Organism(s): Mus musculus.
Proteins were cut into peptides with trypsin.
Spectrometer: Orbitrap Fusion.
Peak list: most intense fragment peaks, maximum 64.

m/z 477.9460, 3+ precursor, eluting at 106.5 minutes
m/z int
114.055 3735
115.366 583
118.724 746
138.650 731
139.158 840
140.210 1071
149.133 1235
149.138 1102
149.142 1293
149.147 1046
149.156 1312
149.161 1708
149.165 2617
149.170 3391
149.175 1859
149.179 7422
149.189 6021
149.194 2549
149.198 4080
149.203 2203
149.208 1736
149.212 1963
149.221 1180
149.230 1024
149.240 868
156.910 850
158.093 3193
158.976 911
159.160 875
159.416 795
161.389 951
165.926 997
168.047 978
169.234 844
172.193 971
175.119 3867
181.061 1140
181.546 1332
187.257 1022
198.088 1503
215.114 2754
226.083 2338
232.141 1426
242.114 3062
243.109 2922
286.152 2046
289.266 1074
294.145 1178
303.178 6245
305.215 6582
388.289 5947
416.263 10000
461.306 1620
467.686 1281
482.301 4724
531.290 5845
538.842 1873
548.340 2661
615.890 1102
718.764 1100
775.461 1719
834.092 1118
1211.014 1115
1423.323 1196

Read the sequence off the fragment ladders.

The precursor at m/z 477.9460 with charge 3+ has a neutral mass of 1430.816 Da.

y series (read from the C-terminus; start 19.018, water plus a proton):
y1 175.119: +156.101 = R
y2 232.141: +57.022 = G
y3 303.178: +71.037 = A
y4 416.263: +113.085 = L/I
y5 531.290: +115.027 = D
Delta mass, final y ion to intact peptide (MH+): 900.53 = a gap (residues unknown)

In the b series, reading runs from the N-terminus and begins at a proton (1.007):
b1 114.055: +113.048 = A with the terminal +42.01
b2 242.114: +128.059 = Q

Given the precursor mass, the b ion at 242.114 and the y ion at 531.290 break bonds that are 659.43 apart: a gap (residues unknown)

Together the steps give [Acetyl]-AQ(659.43 Da)DLAGR, with each open stretch written as its mass. Mass does not tell L from I, so L stands for either.

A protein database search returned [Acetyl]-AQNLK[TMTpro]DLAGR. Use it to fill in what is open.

659.43: NLK[TMTpro], 659.429 by calculation
Calculated mass 1430.817 Da; observed 1430.816 Da.

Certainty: 99%
Fragment matches:
- 114.055: b1
- 158.093: y1-NH3
- 175.119: y1
- 215.114: y2-NH3
- 232.141: y2
- 242.114: b2
- 286.152: y3-NH3
- 303.178: y3
- 305.215: cleaved tag
- 416.263: y4
- 482.301: y6²⁺
- 531.290: y5
- 538.842: y7²⁺
- 775.461: internal-NLK[TMTpro]D